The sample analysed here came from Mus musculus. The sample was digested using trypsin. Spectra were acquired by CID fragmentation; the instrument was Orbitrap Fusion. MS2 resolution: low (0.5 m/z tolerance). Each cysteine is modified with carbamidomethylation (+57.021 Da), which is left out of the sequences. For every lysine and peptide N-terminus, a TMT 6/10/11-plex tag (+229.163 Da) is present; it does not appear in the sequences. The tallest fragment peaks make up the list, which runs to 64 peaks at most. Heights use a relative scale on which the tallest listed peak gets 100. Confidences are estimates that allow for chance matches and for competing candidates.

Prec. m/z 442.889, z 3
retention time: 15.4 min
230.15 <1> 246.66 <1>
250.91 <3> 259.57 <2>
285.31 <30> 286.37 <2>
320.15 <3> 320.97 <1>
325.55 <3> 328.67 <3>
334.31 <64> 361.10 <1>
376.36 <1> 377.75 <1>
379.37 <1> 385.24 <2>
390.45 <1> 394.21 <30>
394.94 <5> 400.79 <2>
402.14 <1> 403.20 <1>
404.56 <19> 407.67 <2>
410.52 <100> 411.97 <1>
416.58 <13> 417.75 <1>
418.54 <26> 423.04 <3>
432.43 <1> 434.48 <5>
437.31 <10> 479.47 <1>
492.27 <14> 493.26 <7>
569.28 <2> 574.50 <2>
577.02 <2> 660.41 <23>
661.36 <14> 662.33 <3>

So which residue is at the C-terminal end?
It is arginine (R).

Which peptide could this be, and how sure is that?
{"NRS[+79.9663]PAPGYR": "85%"}

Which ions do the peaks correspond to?
* 250.91 = b2++
* 285.31 = b3-H3PO4++
* 320.15 = y2-H2O
* 328.67 = y8+++
* 410.52 = parent-H3PO4+++
* 418.54 = b5++
* 437.31 = parent-H2O+++
* 492.27 = y4 or y8++
* 569.28 = b3-H3PO4
* 660.41 = y6